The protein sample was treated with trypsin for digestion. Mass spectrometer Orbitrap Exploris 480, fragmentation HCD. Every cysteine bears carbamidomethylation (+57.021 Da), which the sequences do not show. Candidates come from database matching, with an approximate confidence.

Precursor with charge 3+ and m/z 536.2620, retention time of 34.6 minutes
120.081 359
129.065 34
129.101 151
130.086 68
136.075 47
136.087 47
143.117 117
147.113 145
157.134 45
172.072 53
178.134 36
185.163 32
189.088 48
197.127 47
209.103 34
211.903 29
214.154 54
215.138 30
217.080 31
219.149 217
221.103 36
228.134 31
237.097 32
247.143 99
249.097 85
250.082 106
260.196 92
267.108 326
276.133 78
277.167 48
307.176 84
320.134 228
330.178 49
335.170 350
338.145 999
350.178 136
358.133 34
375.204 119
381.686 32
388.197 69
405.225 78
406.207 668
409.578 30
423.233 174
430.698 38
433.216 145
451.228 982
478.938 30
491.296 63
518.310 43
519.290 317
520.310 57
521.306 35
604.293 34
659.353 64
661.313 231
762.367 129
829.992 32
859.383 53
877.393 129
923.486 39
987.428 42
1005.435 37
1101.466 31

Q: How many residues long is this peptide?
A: Residue count: 15.

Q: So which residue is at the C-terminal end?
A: K = lysine.

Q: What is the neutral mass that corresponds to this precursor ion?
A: Computed: 1605.764 Da. Method: (m/z − 1.00728) × 3.

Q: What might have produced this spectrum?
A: VFQINGADTGNDDLK
Estimated confidence: confident
Alternative assignments: none

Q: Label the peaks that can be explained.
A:
F immonium: 120.081
y6: 661.313
a2: 219.149
y1-H2O: 129.101
y1: 147.113
y7: 762.367
y8: 877.393
b3: 375.204
b2: 247.143
y2: 260.196
y1-NH3: 130.086
b6: 659.353
y8-H2O: 859.383
y10-H2O: 987.428
y10: 1005.435
int NGAD: 358.133
y5: 604.293
y7(2+): 381.686
y11-H2O: 1101.466

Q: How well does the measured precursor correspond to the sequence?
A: The calculated m/z equals 536.2618; accordingly, the error equals +0.4 ppm.

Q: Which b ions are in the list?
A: b2, b3 and b6.